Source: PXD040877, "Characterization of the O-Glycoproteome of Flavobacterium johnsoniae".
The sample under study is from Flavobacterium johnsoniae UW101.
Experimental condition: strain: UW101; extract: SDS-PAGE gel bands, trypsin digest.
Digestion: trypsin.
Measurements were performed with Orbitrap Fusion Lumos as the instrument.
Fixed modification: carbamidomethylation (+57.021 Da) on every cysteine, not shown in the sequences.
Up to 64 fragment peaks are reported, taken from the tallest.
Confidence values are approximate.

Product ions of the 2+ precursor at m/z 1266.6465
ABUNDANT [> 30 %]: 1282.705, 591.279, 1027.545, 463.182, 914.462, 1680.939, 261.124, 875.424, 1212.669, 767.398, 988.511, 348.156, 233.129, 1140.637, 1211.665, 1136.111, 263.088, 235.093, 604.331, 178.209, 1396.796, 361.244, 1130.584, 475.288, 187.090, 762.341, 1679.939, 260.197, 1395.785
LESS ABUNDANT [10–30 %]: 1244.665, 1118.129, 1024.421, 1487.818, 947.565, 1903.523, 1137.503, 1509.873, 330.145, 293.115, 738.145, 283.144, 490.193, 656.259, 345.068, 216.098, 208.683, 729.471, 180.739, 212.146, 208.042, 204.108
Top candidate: MMPYSDKGNLIAAILFYENTLK
How sure: 99%
Formula: C116H182N26O33S2 | Monoisotopic mass: 2531.2804 Da | Error: -0.8 ppm | Share of listed intensity explained: 59% | Order taken from the database: P3-K7, G8-N9, L21-K22
Matched peaks:
mz,ion
235.093,a2
260.197,y2
263.088,b2
330.145,int(PYS-18)
348.156,int(PYS)
361.244,y3
463.182,int(PYSD)
475.288,y4
591.279,int(PYSDK)
604.331,y5
767.398,y6
914.462,y7
1024.421,b9
1027.545,y8
1137.503,b10
1140.637,y9
1211.665,y10
1212.669,y10+i
1282.705,y11
1395.785,y12
1396.796,y12+i
1679.939,y15
1680.939,y15+i